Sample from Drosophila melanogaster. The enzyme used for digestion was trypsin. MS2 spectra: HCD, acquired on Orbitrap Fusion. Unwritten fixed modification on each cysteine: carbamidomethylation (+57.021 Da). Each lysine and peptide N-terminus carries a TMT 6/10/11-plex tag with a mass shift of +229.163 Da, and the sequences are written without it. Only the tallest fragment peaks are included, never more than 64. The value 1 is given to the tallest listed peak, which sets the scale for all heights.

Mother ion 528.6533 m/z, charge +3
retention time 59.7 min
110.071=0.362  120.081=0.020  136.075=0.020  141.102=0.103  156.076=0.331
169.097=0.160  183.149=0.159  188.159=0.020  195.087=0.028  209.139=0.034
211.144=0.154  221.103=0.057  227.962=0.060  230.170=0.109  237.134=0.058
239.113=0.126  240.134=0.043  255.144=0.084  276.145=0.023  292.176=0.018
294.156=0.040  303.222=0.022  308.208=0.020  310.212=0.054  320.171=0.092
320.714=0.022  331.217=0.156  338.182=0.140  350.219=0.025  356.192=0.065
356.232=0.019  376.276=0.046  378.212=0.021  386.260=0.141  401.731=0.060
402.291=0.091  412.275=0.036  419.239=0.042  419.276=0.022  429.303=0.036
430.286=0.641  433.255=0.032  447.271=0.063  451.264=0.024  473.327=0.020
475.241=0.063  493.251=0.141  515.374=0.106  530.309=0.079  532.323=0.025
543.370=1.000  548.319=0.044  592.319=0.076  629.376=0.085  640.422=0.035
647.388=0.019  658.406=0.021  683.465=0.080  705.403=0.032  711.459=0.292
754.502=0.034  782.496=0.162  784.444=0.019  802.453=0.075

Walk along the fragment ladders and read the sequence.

At charge 3+, a precursor m/z of 528.6533 gives a neutral mass of 1582.938 Da.

From a start of water plus a proton (19.018), the y ions read from the C-terminal end:
y1 156.076: +137.058 = H
y2 255.144: +99.068 = V
y3 356.192: +101.048 = T
y4 493.251: +137.059 = H
y5 592.319: +99.068 = V
y6 705.403: +113.084 = L/I
y7 802.453: +97.050 = P
From: last y ion; to: whole peptide (MH+); difference: 781.49 = a gap, not read here

b ions: N-terminus first, starting mass one proton (1.007):
b1 331.217: +330.210 = T with the terminal +229.16
b2 430.286: +99.069 = V
b3 543.370: +113.084 = L/I
b4 640.422: +97.052 = P
b5 711.459: +71.037 = A
b6 782.496: +71.037 = A

For the matched peptide, TVIPAAPLVHTVH, the calculated mass is 1582.940 Da. These steps cannot tell L from I.

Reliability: firm
Peaks accounted for: 110.071 -> imm. H, 141.102 -> internal-PA-CO, 156.076 -> y1+, 169.097 -> internal-PA, 183.149 -> internal-IP-CO, 211.144 -> internal-IP, 221.103 -> internal-HT-H2O, 230.170 -> whole tag, 237.134 -> y2-H2O+, 239.113 -> internal-HT, 240.134 -> internal-PAA, 255.144 -> y2+, 303.222 -> a1+, 310.212 -> internal-VIP, 331.217 -> b1+, 338.182 -> y3-H2O+, 350.219 -> internal-LVH, 356.192 -> y3+, 401.731 -> y7++, 402.291 -> a2+, 412.275 -> b2-H2O+, 430.286 -> b2+, 447.271 -> internal-PLVH, 451.264 -> internal-LVHT, 475.241 -> y4-H2O+, 493.251 -> y4+, 515.374 -> a3+, 543.370 -> b3+, 548.319 -> internal-PLVHT, 592.319 -> y5+, 640.422 -> b4+, 647.388 -> internal-PLVHTV, 683.465 -> a5+, 705.403 -> y6+, 711.459 -> b5+, 754.502 -> a6+, 782.496 -> b6+, 784.444 -> y7-H2O+, 802.453 -> y7+